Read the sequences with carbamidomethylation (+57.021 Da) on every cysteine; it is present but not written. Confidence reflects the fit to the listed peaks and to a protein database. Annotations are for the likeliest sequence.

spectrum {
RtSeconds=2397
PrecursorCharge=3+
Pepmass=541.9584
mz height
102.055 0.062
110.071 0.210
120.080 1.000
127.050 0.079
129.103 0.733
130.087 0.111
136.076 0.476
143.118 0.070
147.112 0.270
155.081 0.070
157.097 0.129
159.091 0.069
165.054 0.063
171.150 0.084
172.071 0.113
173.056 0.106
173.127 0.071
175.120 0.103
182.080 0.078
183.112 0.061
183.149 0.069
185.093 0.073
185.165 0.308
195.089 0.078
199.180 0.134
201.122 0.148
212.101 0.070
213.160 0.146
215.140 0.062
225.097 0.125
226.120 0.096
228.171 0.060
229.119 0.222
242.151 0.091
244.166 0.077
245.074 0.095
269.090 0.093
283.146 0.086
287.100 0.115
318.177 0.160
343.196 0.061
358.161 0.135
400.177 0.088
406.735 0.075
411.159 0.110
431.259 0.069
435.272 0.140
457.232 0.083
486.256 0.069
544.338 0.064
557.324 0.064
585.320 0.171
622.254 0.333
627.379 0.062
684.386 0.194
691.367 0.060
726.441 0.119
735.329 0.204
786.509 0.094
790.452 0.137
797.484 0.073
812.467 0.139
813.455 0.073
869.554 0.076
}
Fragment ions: 129.103 [y1-H2O], 622.254 [b6], 147.112 [y1], 110.071 [Imm-H], 735.329 [b7], 318.177 [y3], 790.452 [y7], 726.441 [y7-CH4SO], 130.087 [y1-NH3], 411.159 [b4], 195.089 [b2], 431.259 [y4], 544.338 [y5], 627.379 [y6-CH4SO], 691.367 [y6]
Peptide call: GHTDPNIVVM[Oxidation]LIGNK
Conf.: 0.99
Could also be: nothing close
Chemical formula: C70H118N20O22S; Monoisotopic mass: 1622.8450 Da; Precursor mass error: +5.1 ppm; Cleavages seen: 10 of 14; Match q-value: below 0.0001; Protein match: Ras-related protein RABA1a (RABA1A, P28185); Residues: 113-127; Protein's organism: Arabidopsis thaliana; Neutral mass: 1622.853 Da

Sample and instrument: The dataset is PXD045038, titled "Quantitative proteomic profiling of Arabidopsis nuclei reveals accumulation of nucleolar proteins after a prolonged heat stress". Derived from Arabidopsis thaliana. Percoll-gradient nuclei isolation from seedlings; nuclear proteins stacked in SDS-PAGE gel, in-gel trypsin digestion; nanoAcquity nanoLC coupled to Q Exactive Plus, data-dependent acquisition, label-free XIC quantification (Proline). Conditions of this sample: strain: Col-0; material: seedling nuclei; time: 15-day-old seedlings; medium: MS medium with 1% sucrose; extract: nuclear protein extract. The digest was prepared with trypsin. Spectrometer: Q Exactive Plus.